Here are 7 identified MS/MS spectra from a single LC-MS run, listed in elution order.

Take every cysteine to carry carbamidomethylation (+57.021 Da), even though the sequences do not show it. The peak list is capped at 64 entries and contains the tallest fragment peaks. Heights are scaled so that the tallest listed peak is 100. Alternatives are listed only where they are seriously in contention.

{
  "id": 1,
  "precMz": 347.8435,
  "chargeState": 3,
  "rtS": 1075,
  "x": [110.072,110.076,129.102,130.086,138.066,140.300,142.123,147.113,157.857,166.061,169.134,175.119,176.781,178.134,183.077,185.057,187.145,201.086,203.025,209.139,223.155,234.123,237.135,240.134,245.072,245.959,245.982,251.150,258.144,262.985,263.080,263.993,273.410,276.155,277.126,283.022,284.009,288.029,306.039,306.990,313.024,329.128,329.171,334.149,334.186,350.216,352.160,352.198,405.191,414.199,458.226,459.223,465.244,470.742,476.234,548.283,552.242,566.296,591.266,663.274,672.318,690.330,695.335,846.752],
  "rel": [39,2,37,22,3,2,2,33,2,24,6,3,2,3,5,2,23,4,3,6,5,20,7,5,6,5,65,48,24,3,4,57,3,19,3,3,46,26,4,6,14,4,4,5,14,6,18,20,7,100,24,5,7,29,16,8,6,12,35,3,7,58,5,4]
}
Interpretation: TIHVDEAEK [high]
Mass error: -5.0 ppm; Neutral mass: 1040.509 Da
Labelled peaks: 110.072 (immonium H) | 129.102 (y1-H2O+) | 130.086 (y1-NH3+) | 147.113 (y1+) | 183.077 (EA-H2O internal) | 187.145 (a2+) | 201.086 (EA internal) | 209.139 (HV-CO internal) | 223.155 (IH-CO internal) | 237.135 (HV internal) | 251.150 (IH internal) | 258.144 (y2-H2O+) | 276.155 (y2+) | 334.186 (b3-H2O+) | 350.216 (IHV internal) | 352.160 (HVD internal) | 352.198 (b3+) | 405.191 (y7-H2O++) | 414.199 (y7++) | 458.226 (y4-H2O+) | 465.244 (IHVD internal) | 470.742 (y8++) | 476.234 (y4+) | 548.283 (b5-H2O+) | 566.296 (b5+) | 591.266 (y5+) | 672.318 (y6-H2O+) | 690.330 (y6+) | 695.335 (b6+)

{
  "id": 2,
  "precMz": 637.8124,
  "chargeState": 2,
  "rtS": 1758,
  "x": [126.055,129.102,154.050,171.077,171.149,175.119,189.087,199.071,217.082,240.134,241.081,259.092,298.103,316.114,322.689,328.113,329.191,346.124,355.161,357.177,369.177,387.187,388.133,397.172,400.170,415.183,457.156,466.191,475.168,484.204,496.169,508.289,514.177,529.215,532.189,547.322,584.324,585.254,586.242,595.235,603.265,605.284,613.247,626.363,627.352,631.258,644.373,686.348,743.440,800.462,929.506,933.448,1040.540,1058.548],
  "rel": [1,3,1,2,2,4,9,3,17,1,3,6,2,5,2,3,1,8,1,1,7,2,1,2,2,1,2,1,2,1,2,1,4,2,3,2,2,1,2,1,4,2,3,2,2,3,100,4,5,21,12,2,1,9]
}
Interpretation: SEEEGVPSTAIR [high]
Mass error: -3.7 ppm; Neutral mass: 1273.610 Da
Labelled peaks: 175.119 (y1+) | 189.087 (a2+) | 199.071 (b2-H2O+) | 217.082 (b2+) | 241.081 (EE-H2O internal) | 259.092 (EE internal) | 298.103 (EEG-H2O internal) | 316.114 (EEG internal) | 322.689 (y6++) | 328.113 (b3-H2O+) | 346.124 (b3+) | 357.177 (PSTA internal) | 388.133 (EEE internal) | 415.183 (EEGV internal) | 457.156 (b4-H2O+) | 475.168 (b4+) | 514.177 (b5-H2O+) | 532.189 (b5+) | 547.322 (y5+) | 603.265 (a6+) | 613.247 (b6-H2O+) | 626.363 (y6-H2O+) | 627.352 (y6-NH3+) | 631.258 (b6+) | 644.373 (y6+) | 743.440 (y7+) | 800.462 (y8+) | 929.506 (y9+) | 1040.540 (y10-H2O+) | 1058.548 (y10+)

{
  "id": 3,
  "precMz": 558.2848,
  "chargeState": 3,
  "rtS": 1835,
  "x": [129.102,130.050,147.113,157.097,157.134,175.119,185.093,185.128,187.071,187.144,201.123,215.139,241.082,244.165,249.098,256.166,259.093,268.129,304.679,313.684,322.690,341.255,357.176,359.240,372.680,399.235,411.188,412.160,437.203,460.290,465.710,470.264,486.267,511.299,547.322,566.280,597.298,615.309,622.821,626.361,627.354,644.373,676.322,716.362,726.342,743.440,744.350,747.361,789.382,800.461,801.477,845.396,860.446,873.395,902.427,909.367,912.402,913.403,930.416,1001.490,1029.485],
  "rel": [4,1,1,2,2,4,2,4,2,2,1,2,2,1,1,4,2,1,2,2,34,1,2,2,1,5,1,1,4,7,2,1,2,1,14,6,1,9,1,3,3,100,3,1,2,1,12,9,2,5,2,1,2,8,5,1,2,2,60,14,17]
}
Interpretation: RLESEEEGVPSTAIR [high]
Mass error: -6.1 ppm; Neutral mass: 1671.833 Da
Labelled peaks: 129.102 (GV-CO internal) | 157.097 (GV internal) | 157.134 (AI-CO internal) | 175.119 (y1+) | 185.093 (PS internal) | 185.128 (AI internal) | 187.071 (EG internal) | 241.082 (EE-H2O internal) | 259.093 (EE internal) | 313.684 (y6-H2O++) | 322.690 (y6++) | 357.176 (PSTA internal) | 359.240 (y3+) | 372.680 (b6++) | 399.235 (b3+) | 437.203 (b7++) | 460.290 (y4+) | 465.710 (b8++) | 470.264 (PSTAI internal) | 486.267 (b4+) | 547.322 (y5+) | 597.298 (b5-H2O+) | 615.309 (b5+) | 626.361 (y6-H2O+) | 644.373 (y6+) | 716.362 (a6+) | 726.342 (b6-H2O+) | 743.440 (y7+) | 744.350 (b6+) | 800.461 (y8+) | 845.396 (a7+) | 873.395 (b7+) | 902.427 (a8+) | 912.402 (b8-H2O+) | 913.403 (b8-H2O+ 13C) | 930.416 (b8+) | 1001.490 (a9+) | 1029.485 (b9+)

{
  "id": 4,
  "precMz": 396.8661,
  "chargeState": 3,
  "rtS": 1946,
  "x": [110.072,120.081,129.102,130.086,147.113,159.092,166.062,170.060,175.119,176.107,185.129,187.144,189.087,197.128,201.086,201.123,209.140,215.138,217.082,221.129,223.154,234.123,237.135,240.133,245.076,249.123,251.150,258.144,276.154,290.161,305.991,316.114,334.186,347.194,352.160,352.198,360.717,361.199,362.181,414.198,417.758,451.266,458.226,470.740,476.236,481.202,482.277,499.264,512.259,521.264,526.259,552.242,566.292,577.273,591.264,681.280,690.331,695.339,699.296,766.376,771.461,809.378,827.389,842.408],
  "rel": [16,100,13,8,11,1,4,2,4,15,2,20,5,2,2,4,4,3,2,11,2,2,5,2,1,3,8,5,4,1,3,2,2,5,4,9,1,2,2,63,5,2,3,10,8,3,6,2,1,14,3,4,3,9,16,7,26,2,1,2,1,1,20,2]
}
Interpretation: FTIHVDEAEK [high]
Mass error: -4.9 ppm; Neutral mass: 1187.576 Da
Labelled peaks: 110.072 (immonium H) | 120.081 (immonium F) | 129.102 (y1-H2O+) | 130.086 (y1-NH3+) | 147.113 (y1+) | 187.144 (TI-CO internal) | 197.128 (TI-H2O internal) | 201.086 (EA internal) | 209.140 (HV-CO internal) | 215.138 (TI internal) | 217.082 (DE-CO internal) | 221.129 (a2+) | 223.154 (IH-CO internal) | 237.135 (HV internal) | 245.076 (DE internal) | 249.123 (b2+) | 251.150 (IH internal) | 258.144 (y2-H2O+) | 276.154 (y2+) | 316.114 (DEA internal) | 334.186 (TIH-H2O internal) | 347.194 (y3+) | 352.160 (HVD internal) | 352.198 (TIH internal) | 414.198 (y7++) | 451.266 (TIHV internal) | 458.226 (y4-H2O+) | 470.740 (y8++) | 476.236 (y4+) | 481.202 (HVDE internal) | 499.264 (b4+) | 512.259 (y9-H2O++) | 521.264 (y9++) | 591.264 (y5+) | 690.331 (y6+) | 809.378 (y7-H2O+) | 827.389 (y7+) | 842.408 (b7+)

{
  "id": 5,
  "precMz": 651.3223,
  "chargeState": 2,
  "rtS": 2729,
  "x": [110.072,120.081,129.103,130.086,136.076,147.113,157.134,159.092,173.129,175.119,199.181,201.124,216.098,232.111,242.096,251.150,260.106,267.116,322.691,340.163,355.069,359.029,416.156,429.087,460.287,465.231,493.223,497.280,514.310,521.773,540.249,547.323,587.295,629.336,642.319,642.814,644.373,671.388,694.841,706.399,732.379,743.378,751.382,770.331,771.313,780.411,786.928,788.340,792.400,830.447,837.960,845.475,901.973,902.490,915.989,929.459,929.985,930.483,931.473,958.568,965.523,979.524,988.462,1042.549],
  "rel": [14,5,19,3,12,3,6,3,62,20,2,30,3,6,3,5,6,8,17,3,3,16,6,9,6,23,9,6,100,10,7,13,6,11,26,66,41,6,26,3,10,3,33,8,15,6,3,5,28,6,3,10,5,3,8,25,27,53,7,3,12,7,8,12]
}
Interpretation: QMLHYDPNKR [high]
Mass error: -3.5 ppm; Neutral mass: 1300.630 Da
Labelled peaks: 110.072 (immonium H) | 136.076 (immonium Y) | 175.119 (y1+) | 232.111 (a2+) | 242.096 (b2-H2O+) | 251.150 (LH internal) | 260.106 (b2+) | 416.156 (HYD internal) | 465.231 (y7++) | 493.223 (b4-NH3+) | 497.280 (y4-NH3+) | 514.310 (y4+) | 521.773 (y8++) | 587.295 (y9++) | 629.336 (y5+) | 642.319 (p-H2O++) | 642.814 (p-NH3++) | 770.331 (b6-H2O+) | 771.313 (b6-NH3+) | 788.340 (b6+) | 792.400 (y6+) | 929.459 (y7+) | 1042.549 (y8+)

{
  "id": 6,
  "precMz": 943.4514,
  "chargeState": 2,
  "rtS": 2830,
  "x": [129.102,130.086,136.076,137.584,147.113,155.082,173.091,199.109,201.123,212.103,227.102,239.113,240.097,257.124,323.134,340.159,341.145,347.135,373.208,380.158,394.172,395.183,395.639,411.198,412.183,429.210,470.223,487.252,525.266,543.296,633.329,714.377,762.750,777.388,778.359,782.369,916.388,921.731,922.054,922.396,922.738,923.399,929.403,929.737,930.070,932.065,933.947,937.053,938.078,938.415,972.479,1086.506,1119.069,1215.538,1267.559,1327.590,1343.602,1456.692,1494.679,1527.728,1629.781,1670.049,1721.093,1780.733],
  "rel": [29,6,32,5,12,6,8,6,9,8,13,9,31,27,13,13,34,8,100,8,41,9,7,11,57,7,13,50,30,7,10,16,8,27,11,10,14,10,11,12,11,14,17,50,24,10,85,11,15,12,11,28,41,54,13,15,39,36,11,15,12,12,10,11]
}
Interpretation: QQTALQEDQENINPEK as its M+1 isotope [fairly high]
Neutral mass: 1884.888 Da (M+1 peak)
Labelled peaks: 129.102 (y1-H2O+) | 130.086 (y1-NH3+) | 147.113 (y1+) | 155.082 (TA-H2O internal) | 173.091 (TA internal) | 199.109 (PE-CO internal) | 212.103 (NP internal) | 227.102 (PE internal) | 239.113 (b2-H2O+) | 240.097 (b2-NH3+) | 257.124 (b2+) | 340.159 (b3-H2O+) | 341.145 (b3-NH3+) | 373.208 (y3+) | 411.198 (b4-H2O+) | 412.183 (b4-NH3+) | 429.210 (b4+) | 470.223 (y4-NH3+) | 487.252 (y4+) | 525.266 (b5-NH3+) | 714.377 (y6+) | 782.369 (b7-NH3+) | 933.947 (p-H2O++) | 1086.506 (y9+) | 1215.538 (y10+) | 1267.559 (b11-H2O+) | 1343.602 (y11+) | 1456.692 (y12+) | 1494.679 (b13-H2O+) | 1527.728 (y13+)

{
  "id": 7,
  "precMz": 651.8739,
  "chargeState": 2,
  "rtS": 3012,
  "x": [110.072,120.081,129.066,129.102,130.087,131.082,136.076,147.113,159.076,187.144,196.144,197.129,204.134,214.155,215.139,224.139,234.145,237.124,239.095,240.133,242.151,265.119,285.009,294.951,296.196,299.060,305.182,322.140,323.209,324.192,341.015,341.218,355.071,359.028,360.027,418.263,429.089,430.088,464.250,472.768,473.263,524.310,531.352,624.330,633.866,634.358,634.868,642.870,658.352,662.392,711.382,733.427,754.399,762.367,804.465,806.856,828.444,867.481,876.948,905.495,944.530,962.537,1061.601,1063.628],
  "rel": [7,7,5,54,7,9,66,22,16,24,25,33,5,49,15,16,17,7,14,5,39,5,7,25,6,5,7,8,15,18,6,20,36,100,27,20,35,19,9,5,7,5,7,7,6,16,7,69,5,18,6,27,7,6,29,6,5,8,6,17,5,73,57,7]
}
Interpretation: QLVGTAAMLLASK [high]
Mass error: -3.4 ppm; Neutral mass: 1301.733 Da
Labelled peaks: 129.102 (y1-H2O+) | 130.087 (y1-NH3+) | 131.082 (GT-CO internal) | 147.113 (y1+) | 159.076 (GT internal) | 214.155 (a2+) | 224.139 (b2-H2O+) | 234.145 (y2+) | 242.151 (b2+) | 305.182 (y3+) | 323.209 (b3-H2O+) | 324.192 (b3-NH3+) | 341.218 (b3+) | 418.263 (y4+) | 472.768 (y10-H2O++) | 473.263 (y10-NH3++) | 531.352 (y5+) | 624.330 (b7-NH3+) | 642.870 (p-H2O++) | 662.392 (y6+) | 733.427 (y7+) | 754.399 (b8-H2O+) | 804.465 (y8+) | 867.481 (b9-H2O+) | 944.530 (y10-H2O+) | 962.537 (y10+) | 1061.601 (y11+)

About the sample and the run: The sample material stems from Homo sapiens. Note that fragmentation was by HCD.